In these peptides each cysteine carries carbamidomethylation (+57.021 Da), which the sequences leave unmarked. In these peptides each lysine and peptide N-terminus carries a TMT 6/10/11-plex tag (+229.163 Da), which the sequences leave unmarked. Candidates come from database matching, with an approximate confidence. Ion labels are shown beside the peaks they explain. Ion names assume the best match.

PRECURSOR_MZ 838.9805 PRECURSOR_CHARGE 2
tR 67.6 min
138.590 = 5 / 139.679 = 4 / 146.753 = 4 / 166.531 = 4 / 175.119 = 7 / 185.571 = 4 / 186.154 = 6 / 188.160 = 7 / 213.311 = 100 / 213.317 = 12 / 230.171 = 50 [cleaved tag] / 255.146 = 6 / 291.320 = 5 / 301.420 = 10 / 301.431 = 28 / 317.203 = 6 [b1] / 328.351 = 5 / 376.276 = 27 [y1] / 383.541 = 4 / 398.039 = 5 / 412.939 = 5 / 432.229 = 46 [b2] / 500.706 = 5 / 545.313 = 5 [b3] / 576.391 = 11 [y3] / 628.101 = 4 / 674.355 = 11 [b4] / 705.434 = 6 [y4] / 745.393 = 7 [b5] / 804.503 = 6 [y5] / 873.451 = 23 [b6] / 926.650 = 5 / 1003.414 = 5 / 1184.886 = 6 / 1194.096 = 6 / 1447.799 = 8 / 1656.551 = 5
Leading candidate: SDLEAQVESLK [firm, 99%]
PTMs: only the fixed ones | Error: +4.0 ppm | Matched intensity: 43% | Bond coverage: 9 of 10 | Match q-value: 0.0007 | Measured neutral mass: 1675.946 Da | Order not shown by the fragments: S9-L10

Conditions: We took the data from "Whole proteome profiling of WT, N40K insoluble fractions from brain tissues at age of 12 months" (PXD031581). Biological source: Mus musculus. Conditions of this sample: run type: fraction series; material: hippocampus; time: 12 months of age; extract: RIPA-insoluble fraction (8 M urea, 2% SDS); tmt mix: wild type and N40K transgenic; fraction: 34. Peptides were produced with trypsin as the protease. The instrument was Q Exactive HF, and the fragmentation method was HCD.